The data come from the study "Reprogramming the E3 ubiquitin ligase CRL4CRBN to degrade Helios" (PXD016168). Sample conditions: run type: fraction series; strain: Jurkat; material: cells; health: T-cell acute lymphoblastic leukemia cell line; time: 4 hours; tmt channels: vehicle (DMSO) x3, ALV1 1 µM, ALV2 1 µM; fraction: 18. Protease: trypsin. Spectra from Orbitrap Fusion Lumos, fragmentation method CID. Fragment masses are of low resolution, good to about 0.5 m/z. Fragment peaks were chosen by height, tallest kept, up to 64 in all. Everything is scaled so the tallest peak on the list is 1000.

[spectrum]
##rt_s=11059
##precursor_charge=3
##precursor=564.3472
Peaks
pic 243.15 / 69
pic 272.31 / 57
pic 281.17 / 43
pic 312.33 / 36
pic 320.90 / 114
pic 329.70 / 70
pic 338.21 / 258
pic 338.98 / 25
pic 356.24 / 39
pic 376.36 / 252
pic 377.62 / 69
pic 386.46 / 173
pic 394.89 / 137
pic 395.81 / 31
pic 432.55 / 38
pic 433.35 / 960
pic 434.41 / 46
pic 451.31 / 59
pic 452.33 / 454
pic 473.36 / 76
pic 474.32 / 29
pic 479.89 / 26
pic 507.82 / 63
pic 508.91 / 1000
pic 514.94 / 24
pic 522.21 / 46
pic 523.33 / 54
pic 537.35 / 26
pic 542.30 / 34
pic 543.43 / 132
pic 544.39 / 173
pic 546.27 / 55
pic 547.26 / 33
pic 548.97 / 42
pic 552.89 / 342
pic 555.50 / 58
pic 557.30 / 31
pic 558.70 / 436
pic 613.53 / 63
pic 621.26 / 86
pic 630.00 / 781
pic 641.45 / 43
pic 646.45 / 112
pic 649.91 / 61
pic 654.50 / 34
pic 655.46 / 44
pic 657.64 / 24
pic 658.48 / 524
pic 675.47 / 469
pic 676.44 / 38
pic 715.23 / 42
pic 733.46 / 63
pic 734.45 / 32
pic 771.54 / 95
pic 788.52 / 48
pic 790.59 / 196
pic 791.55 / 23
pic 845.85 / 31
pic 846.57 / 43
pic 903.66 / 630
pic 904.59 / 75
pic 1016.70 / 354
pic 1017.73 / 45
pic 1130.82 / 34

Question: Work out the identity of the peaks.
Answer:
376.36: y1+ +K[TMT6plex]
433.35: y2+ +G
675.47: y4+ +NQ
338.21: y4++
788.52: y5+ +I
394.89: y5++
451.31: y6++ +L
479.89: y7++ +G
523.33: y8++ +S
733.46: b5+
790.59: b6+ +G
903.66: b7+ +L
452.33: b7++
1016.70: b8+ +I
508.91: b8++
1130.82: b9+ +N
630.00: b10++ +Q
658.48: b11++ +G
543.43: y3-H2O+
544.39: y3-NH3+
771.54: y5-NH3+
621.26: b10-H2O++
646.45: b4+ or y10++
558.70: precursor-H2O+++
434.41: y2+ iso1
676.44: y4+ iso1
734.45: b5+ iso1
791.55: b6+ iso1
904.59: b7+ iso1
1017.73: b8+ iso1

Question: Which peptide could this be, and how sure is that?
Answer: [TMT6plex]-LGFVSGLINQGK[TMT6plex] - confident, 99%

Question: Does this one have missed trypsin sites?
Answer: None.

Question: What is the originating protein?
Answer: V-type proton ATPase 116 kDa subunit a 2 (ATP6V0A2, Q9Y487), residues 173 to 184.

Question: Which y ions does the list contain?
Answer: y1, y2, y4, y5, y6, y7 and y8.